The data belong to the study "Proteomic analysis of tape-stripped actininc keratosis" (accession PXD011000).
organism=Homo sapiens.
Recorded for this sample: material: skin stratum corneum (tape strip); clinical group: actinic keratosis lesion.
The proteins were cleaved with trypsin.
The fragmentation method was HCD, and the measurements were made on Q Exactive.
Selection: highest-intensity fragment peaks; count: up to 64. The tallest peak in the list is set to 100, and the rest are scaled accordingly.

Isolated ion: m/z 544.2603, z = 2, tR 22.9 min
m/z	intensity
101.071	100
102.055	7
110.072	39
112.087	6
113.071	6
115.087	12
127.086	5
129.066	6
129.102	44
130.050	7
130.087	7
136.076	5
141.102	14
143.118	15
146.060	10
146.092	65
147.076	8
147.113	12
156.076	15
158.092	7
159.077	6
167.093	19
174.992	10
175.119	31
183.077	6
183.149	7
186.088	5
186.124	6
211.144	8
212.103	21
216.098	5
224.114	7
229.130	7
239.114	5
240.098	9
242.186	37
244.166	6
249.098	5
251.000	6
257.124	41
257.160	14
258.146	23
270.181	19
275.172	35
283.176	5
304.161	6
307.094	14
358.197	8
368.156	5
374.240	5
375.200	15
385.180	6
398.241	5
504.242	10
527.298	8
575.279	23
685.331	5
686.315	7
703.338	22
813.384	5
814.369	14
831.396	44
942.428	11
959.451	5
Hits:
1. (cam)-AQQQAEAER, probability 0.70
2. none of these, probability 0.30
Neutral mass: 1086.506 Da
Peak labels:
mz,ion
175.119,y(1)
304.161,y(2)
375.200,y(3)
504.242,y(4)
575.279,y(5)
703.338,y(6)
831.396,y(7)
959.451,y(8)
129.066,b(1)
257.124,b(2)
385.180,b(3)
158.092,y(1)-NH3
685.331,y(6)-H2O
686.315,y(6)-NH3
813.384,y(7)-H2O
814.369,y(7)-NH3
942.428,y(8)-NH3
239.114,b(2)-H2O
240.098,b(2)-NH3
368.156,b(3)-NH3
101.071,a(1)
229.130,a(2)
102.055,Imm-E
112.087,Imm-R-NH3